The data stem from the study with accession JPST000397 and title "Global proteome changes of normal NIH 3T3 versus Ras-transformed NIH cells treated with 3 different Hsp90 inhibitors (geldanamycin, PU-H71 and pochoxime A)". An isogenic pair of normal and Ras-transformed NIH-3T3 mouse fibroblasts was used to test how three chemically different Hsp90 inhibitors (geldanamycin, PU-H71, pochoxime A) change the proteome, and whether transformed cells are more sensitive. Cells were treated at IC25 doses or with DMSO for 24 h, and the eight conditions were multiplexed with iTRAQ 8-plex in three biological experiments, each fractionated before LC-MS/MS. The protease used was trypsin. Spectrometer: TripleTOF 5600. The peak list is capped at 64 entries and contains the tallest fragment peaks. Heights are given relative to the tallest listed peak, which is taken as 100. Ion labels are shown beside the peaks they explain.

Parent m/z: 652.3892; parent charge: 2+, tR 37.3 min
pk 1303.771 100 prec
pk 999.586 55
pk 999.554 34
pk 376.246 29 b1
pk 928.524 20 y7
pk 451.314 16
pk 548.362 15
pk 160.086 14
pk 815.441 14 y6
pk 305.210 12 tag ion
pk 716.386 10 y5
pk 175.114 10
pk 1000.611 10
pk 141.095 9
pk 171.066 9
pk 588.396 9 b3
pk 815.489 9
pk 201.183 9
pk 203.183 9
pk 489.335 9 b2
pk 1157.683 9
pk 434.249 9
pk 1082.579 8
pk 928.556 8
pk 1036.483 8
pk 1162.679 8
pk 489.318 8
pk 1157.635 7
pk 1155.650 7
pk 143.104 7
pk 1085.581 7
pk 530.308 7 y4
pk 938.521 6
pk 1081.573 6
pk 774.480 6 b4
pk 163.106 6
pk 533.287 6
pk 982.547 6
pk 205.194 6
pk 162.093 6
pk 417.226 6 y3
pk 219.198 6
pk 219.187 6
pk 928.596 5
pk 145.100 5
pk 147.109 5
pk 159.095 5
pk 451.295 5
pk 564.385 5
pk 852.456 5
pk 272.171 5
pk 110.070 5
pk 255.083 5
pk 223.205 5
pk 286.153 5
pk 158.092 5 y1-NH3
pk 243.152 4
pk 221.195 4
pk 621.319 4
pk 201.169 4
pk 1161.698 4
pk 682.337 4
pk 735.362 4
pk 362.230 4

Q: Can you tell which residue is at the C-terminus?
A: R (arginine).

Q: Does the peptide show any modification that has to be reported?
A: Yes: an iTRAQ 8-plex tag on the N-terminus.

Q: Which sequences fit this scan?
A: (+304.21)-AIVWLQNR
Probability: 99%

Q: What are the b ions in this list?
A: b1, b2, b3 and b4.